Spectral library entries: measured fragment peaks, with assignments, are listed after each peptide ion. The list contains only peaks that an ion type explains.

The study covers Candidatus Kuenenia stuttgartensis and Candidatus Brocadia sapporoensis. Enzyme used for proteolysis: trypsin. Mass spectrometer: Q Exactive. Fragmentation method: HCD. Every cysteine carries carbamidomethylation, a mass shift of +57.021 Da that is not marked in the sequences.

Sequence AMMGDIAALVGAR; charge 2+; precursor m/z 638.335
175.091 ... 100% a2
657.407 ... 89% y7
203.086 ... 71% b2
104.054 ... 68% immonium M
942.540 ... 67% y10
304.097 ... 47% int MGD
770.491 ... 43% y8
586.370 ... 42% y6
1073.582 ... 41% y11
303.179 ... 23% y3
175.119 ... 22% y1
402.247 ... 19% y4
885.519 ... 19% y9
515.332 ... 19% y5
256.166 ... 11% int IAA
286.152 ... 9% y3-NH3
189.070 ... 8% int MG
235.094 ... 7% int MM-CO
385.220 ... 7% y4-NH3
435.138 ... 5% int MMGD
357.179 ... 5% int GDIA
185.129 ... 5% int IA
158.093 ... 5% y1-NH3
263.089 ... 5% int MM
506.175 ... 4% b5
246.157 ... 4% y2
Posterior probability: 0.99

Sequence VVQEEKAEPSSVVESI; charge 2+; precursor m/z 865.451
913.466 ... 100% b8
171.150 ... 95% a2
219.134 ... 90% y2
199.145 ... 83% b2
132.102 ... 73% y1
229.119 ... 68% int VE
201.124 ... 67% y2-H2O
185.093 ... 59% int PS
1166.584 ... 47% b11-H2O
1184.586 ... 41% b11
157.097 ... 38% int PS-CO
258.110 ... 37% int QE
316.153 ... 29% int VES
784.423 ... 28% b7
371.195 ... 27% int PSSV
327.204 ... 27% b3
330.170 ... 26% y3-H2O
585.295 ... 26% b5
387.152 ... 24% int QEE
1167.566 ... 22% b11-NH3
633.331 ... 22% b12-H2O++
1283.656 ... 22% b12
Posterior probability: 0.99

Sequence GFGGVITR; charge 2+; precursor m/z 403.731
177.103 ... 100% a2
120.081 ... 80% immonium F
602.364 ... 46% y6
86.097 ... 18% immonium L/I
389.252 ... 15% y3
175.120 ... 14% y1
205.098 ... 12% b2
545.340 ... 11% y5
72.082 ... 11% immonium V
259.142 ... 8% y2-NH3
276.168 ... 6% y2
214.119 ... 6% int GGV
488.323 ... 5% y4
394.725 ... 4% precursor-H2O++
262.120 ... 3% b3
112.088 ... 3% immonium R-NH3
301.134 ... 3% b4-H2O
215.140 ... 2% int IT
74.061 ... 2% immonium T
158.094 ... 2% y1-NH3
Posterior probability: 0.99

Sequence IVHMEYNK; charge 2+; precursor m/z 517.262
86.097 ... 100% immonium L/I
110.072 ... 70% immonium H
129.103 ... 58% y1-H2O
84.082 ... 33% immonium K-NH3
185.166 ... 29% a2
411.186 ... 24% y6++
269.107 ... 19% int HM
147.113 ... 18% y1
136.076 ... 17% immonium Y
130.087 ... 17% y1-NH3
350.220 ... 14% b3
72.082 ... 14% immonium V
684.304 ... 11% y5
261.157 ... 10% y2
380.140 ... 10% int HME-H2O
398.151 ... 10% int HME
237.136 ... 9% int VH
821.364 ... 7% y6
261.092 ... 7% int ME
553.264 ... 7% y4
424.219 ... 6% y3
87.056 ... 6% immonium N
561.215 ... 5% int HMEY
244.130 ... 5% y2-NH3
Posterior probability: 0.99

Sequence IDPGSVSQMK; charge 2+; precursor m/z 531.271
86.097 ... 100% immonium L/I
417.215 ... 47% y8++
736.369 ... 42% y7
129.103 ... 35% y1-H2O
201.124 ... 25% a2
155.082 ... 21% int PG
84.082 ... 20% immonium K-NH3
833.421 ... 19% y8
493.246 ... 18% y4
147.113 ... 18% y1
229.119 ... 17% b2
679.347 ... 16% y6
104.054 ... 12% immonium M
130.087 ... 11% y1-NH3
278.154 ... 11% y2
127.087 ... 10% int PG-CO
408.209 ... 10% y8-H2O++
242.115 ... 9% int PGS
84.045 ... 8% immonium Q-NH3
101.072 ... 6% immonium Q
592.315 ... 6% y5
216.099 ... 6% int SQ
341.183 ... 5% int PGSV
224.103 ... 4% int PGS-H2O
Posterior probability: 0.99